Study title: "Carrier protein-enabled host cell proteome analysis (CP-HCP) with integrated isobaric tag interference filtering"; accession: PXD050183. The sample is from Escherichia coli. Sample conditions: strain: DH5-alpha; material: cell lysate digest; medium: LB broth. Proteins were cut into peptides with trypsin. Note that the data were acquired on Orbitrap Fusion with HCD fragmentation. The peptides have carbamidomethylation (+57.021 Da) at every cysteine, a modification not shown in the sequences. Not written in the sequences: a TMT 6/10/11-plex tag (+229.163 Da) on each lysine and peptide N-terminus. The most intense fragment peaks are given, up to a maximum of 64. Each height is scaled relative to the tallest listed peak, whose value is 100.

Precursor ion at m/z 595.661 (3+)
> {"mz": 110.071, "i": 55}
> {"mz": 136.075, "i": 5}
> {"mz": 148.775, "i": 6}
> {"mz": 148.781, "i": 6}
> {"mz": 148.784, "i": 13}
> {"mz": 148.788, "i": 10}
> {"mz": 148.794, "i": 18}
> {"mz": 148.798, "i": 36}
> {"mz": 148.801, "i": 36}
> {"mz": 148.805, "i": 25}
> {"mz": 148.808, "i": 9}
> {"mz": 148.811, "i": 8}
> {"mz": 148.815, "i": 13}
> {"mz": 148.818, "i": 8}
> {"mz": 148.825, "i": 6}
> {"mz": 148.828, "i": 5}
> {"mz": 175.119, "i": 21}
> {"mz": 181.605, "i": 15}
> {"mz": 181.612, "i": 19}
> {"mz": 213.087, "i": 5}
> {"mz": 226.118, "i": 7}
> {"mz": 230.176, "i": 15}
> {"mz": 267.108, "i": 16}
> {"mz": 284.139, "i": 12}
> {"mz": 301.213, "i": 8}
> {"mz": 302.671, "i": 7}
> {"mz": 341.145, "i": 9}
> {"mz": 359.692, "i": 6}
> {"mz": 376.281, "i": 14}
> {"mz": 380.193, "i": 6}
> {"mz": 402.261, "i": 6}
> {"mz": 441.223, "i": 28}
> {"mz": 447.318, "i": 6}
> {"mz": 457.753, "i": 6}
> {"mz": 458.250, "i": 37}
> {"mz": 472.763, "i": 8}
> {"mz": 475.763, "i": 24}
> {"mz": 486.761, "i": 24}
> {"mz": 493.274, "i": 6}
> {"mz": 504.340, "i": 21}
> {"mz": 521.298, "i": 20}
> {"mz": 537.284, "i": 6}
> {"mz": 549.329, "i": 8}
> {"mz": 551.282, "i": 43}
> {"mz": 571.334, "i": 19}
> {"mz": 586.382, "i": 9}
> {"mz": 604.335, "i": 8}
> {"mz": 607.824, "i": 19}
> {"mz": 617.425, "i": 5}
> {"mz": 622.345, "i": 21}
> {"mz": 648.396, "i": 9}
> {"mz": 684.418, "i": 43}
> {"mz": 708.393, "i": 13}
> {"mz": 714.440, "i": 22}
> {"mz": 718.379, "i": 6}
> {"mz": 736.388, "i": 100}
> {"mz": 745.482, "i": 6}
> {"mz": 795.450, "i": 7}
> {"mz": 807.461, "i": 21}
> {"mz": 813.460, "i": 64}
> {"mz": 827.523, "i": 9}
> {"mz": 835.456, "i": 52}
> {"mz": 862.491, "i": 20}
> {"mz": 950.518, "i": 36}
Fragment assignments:
- 736.388: b5
- 813.460: y6
- 110.071: H immonium
- 835.456: b6
- 684.418: y5
- 551.282: b8++
- 458.250: y3
- 950.518: y7
- 441.223: y3-NH3
- 486.761: b7++
- 475.763: y7++
- 807.461: a6
- 622.345: b4
- 175.119: y1
- 521.298: b3
- 571.334: y4
- 607.824: b9++
- 267.108: internal-HE
- 708.393: a5
- 284.139: internal-PW
- 301.213: b1
- 604.335: b4-H2O
- 795.450: y6-H2O
- 380.193: internal-HEL
- 718.379: b5-H2O
- 136.075: Y immonium
What it could be:
1. AGYTNVHELIPWR: 99%
Modified residues: only the fixed ones
Theoretical neutral mass: 1783.9572 Da
Cleavages seen: 10 of 12
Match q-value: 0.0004
Specificity: one end was not made by the enzyme